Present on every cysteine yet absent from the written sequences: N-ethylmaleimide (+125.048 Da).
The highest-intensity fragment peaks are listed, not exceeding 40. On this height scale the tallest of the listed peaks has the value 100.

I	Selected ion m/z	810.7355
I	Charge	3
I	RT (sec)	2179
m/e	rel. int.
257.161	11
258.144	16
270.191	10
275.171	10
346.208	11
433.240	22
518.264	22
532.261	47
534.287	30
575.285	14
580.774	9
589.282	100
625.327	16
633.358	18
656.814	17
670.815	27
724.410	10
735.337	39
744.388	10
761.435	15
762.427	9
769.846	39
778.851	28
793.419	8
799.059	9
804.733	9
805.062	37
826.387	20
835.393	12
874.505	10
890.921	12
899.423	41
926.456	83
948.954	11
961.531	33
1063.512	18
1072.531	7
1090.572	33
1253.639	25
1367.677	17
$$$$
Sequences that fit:
1) RIPEEVSDHNYESIQVTSAQK | very strong, 99%
Protein match: Delta(3,5)-Delta(2,4)-dienoyl-CoA isomerase, mitochondrial (Ech1, Q62651)
Position in protein: 44-64
Organism: Rattus norvegicus
Labelled peaks: 257.161 [y2-H2O], 258.144 [y2-NH3], 270.191 [b2], 275.171 [y2], 346.208 [y3], 433.240 [y4], 532.261 [b9++], 534.287 [y5], 580.774 [b10-NH3++], 589.282 [b10++], 625.327 [b5], 633.358 [y6], 670.815 [b11++], 735.337 [b12++], 744.388 [y7-NH3], 769.846 [b13-H2O++], 778.851 [b13++], 793.419 [b7-H2O], 804.733 [precursor-H2O+++], 805.062 [precursor-NH3+++], 826.387 [b14-H2O++], 835.393 [b14++], 874.505 [y8], 899.423 [b15++], 926.456 [b8], 948.954 [b16++], 961.531 [y9], 1063.512 [b9], 1090.572 [y10], 1253.639 [y11], 1367.677 [y12]

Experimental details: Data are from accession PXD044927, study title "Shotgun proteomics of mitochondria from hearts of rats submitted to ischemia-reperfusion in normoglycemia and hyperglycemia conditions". Taxonomy: Rattus norvegicus. Study of how hyperglycemia affects heart sensitivity to ischemia-reperfusion. Isolated rat hearts were perfused ex vivo with normoglycemic or hyperglycemic Krebs-Henseleit buffer and submitted to ischemia-reperfusion, and cardiac mitochondria were analysed by label-free shotgun proteomics. Enzyme: trypsin. Instrument: Q Exactive HF.